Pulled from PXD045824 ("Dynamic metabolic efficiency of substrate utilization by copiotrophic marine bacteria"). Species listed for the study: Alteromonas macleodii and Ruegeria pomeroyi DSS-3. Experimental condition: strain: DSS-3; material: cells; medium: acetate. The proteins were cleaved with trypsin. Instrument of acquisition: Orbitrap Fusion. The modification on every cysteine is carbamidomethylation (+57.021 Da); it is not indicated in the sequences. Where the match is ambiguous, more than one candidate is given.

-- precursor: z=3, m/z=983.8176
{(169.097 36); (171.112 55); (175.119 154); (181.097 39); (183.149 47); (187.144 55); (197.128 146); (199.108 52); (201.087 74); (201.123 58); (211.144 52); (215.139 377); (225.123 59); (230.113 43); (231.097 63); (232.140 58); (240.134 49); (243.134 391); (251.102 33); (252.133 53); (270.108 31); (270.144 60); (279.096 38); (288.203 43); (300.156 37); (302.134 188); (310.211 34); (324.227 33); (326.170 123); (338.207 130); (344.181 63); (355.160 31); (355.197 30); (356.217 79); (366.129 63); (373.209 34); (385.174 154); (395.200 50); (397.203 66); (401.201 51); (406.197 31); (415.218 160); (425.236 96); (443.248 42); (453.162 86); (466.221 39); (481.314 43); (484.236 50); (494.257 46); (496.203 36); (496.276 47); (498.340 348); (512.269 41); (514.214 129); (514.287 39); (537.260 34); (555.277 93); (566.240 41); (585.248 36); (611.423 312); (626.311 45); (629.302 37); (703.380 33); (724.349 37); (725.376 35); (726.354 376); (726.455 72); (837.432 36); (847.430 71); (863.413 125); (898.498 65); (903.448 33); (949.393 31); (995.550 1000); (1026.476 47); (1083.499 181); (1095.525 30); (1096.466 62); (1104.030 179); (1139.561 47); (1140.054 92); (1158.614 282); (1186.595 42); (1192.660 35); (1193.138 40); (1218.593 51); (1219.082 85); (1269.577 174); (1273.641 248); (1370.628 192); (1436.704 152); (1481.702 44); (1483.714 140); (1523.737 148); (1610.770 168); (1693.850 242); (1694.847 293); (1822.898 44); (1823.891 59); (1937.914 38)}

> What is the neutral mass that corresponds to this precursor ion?
It is 2948.431 Da, since (m/z − 1.00728) × 3 gives that value.

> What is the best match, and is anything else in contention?
LTEAVSAAPTADEPILTWGYHPSFYGR (99%)

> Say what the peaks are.
y1 175.119
a2 187.144
b2-H2O 197.128
b2 215.139
internal SAA 230.113
y2 232.140
internal AAP 240.134
internal APT-H2O 252.133
internal APT 270.144
internal EAV 300.156
internal TEA 302.134
internal PIL 324.227
b3-H2O 326.170
b3 344.181
internal PTAD 385.174
y3 395.200
b4-H2O 397.203
internal TEAV 401.201
b4 415.218
b5-H2O 496.276
internal PTADE 514.214
b5 514.287
y5 629.302
b8-H2O 725.376
y6 726.354
y14²⁺ 847.430
y7 863.413
y8 1026.476
y9 1083.499
y19-NH3²⁺ 1095.525
y19²⁺ 1104.030
y20²⁺ 1139.561
y20²⁺ 13C 1140.054
y22²⁺ 1218.593
y10 1269.577
y11 1370.628
y12 1483.714
y14 1693.850
y14 13C 1694.847
y15 1822.898
y15 13C 1823.891
y16 1937.914
Probably mixed in: ELLSSYDYPGDDIPIIR, charge 2, m/z 983.49; its peaks: b2 243.134, y2 288.203, b3 356.217, b4 443.248, y4 498.340, y5 611.423, y6 726.455, y8 898.498, y9 995.550, y10 1158.614, y11 1273.641, y12 1436.704, y13 1523.737, y14 1610.770